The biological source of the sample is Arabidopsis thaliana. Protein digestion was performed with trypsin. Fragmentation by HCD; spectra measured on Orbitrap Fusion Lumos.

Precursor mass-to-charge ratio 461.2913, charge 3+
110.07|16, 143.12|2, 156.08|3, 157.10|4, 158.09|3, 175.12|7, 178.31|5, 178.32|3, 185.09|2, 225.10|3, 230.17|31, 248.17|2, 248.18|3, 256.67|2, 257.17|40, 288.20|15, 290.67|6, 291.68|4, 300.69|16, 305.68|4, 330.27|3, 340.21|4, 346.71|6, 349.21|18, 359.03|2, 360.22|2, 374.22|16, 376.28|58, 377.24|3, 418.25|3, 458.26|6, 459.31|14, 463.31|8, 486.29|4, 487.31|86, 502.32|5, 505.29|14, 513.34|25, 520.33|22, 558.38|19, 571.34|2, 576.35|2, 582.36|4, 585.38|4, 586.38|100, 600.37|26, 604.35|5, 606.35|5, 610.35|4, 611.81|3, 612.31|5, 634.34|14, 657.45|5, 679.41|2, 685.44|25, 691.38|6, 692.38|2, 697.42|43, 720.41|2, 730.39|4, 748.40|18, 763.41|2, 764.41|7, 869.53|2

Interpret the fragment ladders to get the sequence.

The 3+ precursor ion, m/z 461.2913, has neutral mass 1380.852 Da.

y series | from C-terminus | start H2O + H+ (19.018):
y1 376.28: +357.26 = K(+229.16)
y2 513.34: +137.06 = H
y3 600.37: +87.03 = S
y4 697.42: +97.05 = P
Remaining mass between the last y ion and MH+: 684.44 = a gap, not read here

The b series goes from the N-terminus, and its starting value is a proton (1.007):
b2 374.22: +373.21 = tentatively G + S, after taking off the terminal +229.16, order unknown
b3 487.31: +113.09 = L/I
b4 586.38: +99.07 = V
b5 685.44: +99.06 = V
b7 869.53: +184.09 = tentatively P + S, order unknown
From the final b ion to the whole peptide (MH+ minus water): 494.32 = tentatively H + K(+229.16), order unknown

Result: [373.21]LVVPSHK[TMT6plex], incomplete where a mass is shown. L = Leu or Ile.

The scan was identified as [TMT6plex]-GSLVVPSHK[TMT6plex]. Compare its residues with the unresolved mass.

373.21 = [TMT6plex]-GS (calculated 373.216)
The peptide's calculated mass is 1380.849 Da.

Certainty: firm
What each peak is:
m/z 586.38: b4
m/z 487.31: b3
m/z 376.28: y1
m/z 697.42: y4
m/z 257.17: y2²⁺
m/z 230.17: intact tag
m/z 600.37: y3
m/z 685.44: b5
m/z 513.34: y2
m/z 558.38: a4
m/z 349.21: y4²⁺
m/z 300.69: y3²⁺
m/z 110.07: H immonium
m/z 374.22: b2
m/z 459.31: a3
m/z 657.45: a5
m/z 157.10: internal PS-CO
m/z 291.68: y3-H2O²⁺
m/z 340.21: y4-H2O²⁺
m/z 582.36: y3-H2O
m/z 225.10: internal SH
m/z 679.41: y4-H2O
m/z 185.09: internal PS
m/z 869.53: b7